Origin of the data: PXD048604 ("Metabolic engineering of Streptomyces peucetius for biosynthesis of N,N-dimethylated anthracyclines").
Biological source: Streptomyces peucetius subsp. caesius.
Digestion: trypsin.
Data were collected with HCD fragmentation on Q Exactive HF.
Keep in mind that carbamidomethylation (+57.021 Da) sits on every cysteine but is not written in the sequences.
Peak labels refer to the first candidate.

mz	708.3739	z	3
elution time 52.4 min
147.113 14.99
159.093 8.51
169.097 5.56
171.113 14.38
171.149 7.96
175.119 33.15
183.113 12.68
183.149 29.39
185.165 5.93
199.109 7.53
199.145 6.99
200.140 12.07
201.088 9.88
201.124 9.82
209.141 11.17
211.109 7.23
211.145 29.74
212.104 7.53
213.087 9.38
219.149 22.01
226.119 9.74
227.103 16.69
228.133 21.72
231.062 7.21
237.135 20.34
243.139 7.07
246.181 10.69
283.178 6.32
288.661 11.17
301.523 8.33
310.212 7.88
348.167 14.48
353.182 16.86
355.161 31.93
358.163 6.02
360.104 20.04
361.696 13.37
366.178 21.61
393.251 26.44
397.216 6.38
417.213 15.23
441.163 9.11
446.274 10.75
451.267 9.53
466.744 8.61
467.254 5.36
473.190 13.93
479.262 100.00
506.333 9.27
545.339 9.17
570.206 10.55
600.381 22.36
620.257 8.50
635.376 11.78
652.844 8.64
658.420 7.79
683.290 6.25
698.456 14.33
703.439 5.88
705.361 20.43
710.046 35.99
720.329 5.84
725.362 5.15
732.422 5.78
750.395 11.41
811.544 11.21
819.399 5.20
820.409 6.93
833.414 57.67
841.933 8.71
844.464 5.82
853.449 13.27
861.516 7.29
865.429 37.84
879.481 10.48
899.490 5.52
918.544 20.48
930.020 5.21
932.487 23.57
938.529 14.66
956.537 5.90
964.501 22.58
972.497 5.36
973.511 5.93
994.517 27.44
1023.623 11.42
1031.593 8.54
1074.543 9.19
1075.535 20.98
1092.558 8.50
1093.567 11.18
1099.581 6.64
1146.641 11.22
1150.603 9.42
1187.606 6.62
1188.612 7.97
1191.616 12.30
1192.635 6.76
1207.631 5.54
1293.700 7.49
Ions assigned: {"y1 +K": 147.113, "y2 +V": 246.181, "y3 +F": 393.251, "y4 +I": 506.333, "y5 +E": 635.376, "y6 +D": 750.395, "y7 +N(deam)": 865.429, "y8 +V": 964.501, "y9 +Q": 1092.558, "y10 +V": 1191.616, "y15^2+": 879.481, "b2 +HV": 237.135, "b3 +E": 366.178, "b4 +I": 479.262, "b5^2+ +P": 288.661, "b6 +E": 705.361, "b6^2+": 353.182, "b7 +Q": 833.414, "b7^2+": 417.213, "b8 +V": 932.487, "b8^2+": 466.744, "y9-H2O": 1074.543, "y9-NH3": 1075.535, "b3-H2O": 348.167, "a2": 209.141, "a4": 451.267, "internal PEQ": 355.161, "internal DEI": 358.163, "internal N(deam)DE": 360.104, "internal N(deam)DEI": 473.190, "y9 isotope": 1093.567}
Candidate: HVEIPEQVVQVN(deam)DEIFVK [secure]
Theoretical neutral mass: 2122.0946 Da; Error: +2.5 ppm; Share of listed intensity explained: 45%; Backbone bonds with an ion: 16 of 17; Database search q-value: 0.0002; Source protein: 30S ribosomal protein S1 (rpsA, A0ABY6I3I2); Order taken from the database: H1-V2